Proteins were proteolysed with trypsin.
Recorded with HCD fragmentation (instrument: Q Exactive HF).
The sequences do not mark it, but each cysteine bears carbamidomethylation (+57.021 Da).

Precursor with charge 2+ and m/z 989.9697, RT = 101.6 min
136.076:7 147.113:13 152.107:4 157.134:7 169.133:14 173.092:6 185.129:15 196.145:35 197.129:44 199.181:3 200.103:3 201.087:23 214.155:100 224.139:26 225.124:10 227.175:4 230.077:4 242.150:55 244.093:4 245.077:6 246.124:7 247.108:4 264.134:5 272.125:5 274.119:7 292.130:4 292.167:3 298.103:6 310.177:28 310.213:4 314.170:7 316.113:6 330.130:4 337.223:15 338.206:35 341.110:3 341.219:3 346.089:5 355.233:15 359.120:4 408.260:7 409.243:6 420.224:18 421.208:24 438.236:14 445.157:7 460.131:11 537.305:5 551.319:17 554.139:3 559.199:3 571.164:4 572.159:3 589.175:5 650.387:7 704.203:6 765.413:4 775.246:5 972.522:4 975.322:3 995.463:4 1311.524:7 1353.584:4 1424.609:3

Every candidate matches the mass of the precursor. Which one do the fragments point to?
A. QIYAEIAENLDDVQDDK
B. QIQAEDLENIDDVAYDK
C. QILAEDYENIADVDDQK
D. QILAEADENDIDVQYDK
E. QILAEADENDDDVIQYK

E - QILAEADENDDDVIQYK.

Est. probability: 0.99
Peaks accounted for: 136.076 (immonium Y) | 147.113 (y1) | 157.134 (internal-LA-CO) | 173.092 (internal-AE-CO) | 185.129 (internal-LA) | 199.181 (internal-IL-CO) | 201.087 (internal-AE) | 214.155 (a2) | 224.139 (b2-H2O) | 225.124 (b2-NH3) | 227.175 (internal-IL) | 230.077 (internal-ND) | 242.150 (b2) | 244.093 (internal-EN) | 245.077 (internal-DE) | 264.134 (internal-QY-CO) | 272.125 (internal-AEA) | 292.130 (internal-QY) | 292.167 (y2-H2O) | 298.103 (internal-EAD-H2O) | 310.177 (y2) | 314.170 (internal-LAE) | 316.113 (internal-EAD) | 330.130 (internal-DDV) | 337.223 (b3-H2O) | 338.206 (b3-NH3) | 341.110 (internal-DEN-H2O) | 341.219 (internal-VIQ) | 346.089 (internal-DDD) | 355.233 (b3) | 359.120 (internal-DEN) | 408.260 (b4-H2O) | 409.243 (b4-NH3) | 420.224 (y3-H2O) | 421.208 (y3-NH3) | 438.236 (y3) | 445.157 (internal-EADE) | 460.131 (internal-NDDD) | 537.305 (b5-H2O) | 551.319 (y4) | 650.387 (y5) | 765.413 (y6) | 995.463 (y8) | 1311.524 (b12-H2O) | 1353.584 (y11) | 1424.609 (y12)